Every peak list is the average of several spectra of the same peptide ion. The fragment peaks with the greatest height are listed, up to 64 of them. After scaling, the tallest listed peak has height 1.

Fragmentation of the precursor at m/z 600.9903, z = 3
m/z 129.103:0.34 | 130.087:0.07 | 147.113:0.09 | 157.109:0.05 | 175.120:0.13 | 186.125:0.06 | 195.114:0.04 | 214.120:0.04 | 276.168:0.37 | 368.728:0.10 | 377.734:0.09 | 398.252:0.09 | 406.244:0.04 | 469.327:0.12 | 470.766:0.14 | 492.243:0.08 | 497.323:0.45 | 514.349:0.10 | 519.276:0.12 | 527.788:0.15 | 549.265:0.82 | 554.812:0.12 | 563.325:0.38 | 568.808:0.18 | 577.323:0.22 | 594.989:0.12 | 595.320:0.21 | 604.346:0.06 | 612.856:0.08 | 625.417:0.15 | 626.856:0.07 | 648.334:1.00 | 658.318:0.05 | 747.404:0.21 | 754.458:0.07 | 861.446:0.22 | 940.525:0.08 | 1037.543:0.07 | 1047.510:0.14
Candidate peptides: {"RIGAVKEGENVVGSETR": "99%"}
Modified residues: none
Chemical formula: C74H129N25O27
Intensity explained: 81%
Cleavages seen: 12 of 16
Residues the ladder does not order: R1-A4, S14-E15
Ion assignments:
  157.109 y1-18
  175.120 y1
  186.125 internal NV-28
  214.120 internal NV
  276.168 y2
  368.728 b7-18^2
  377.734 b7^2
  398.252 b4
  406.244 b8^2
  469.327 a5
  470.766 b9^2
  492.243 y4
  497.323 b5
  519.276 b10-17^2
  527.788 b10^2
  549.265 y5
  568.808 b11-17^2
  577.323 b11^2
  594.989 precursor-18^3
  595.320 precursor-17^3
  625.417 b6
  626.856 b12^2
  648.334 y6
  747.404 y7
  754.458 b7
  861.446 y8
  940.525 b9
  1037.543 b10-17
  1047.510 y10

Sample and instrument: Sampled organism(s): Escherichia coli. Precursor fragmentation: HCD.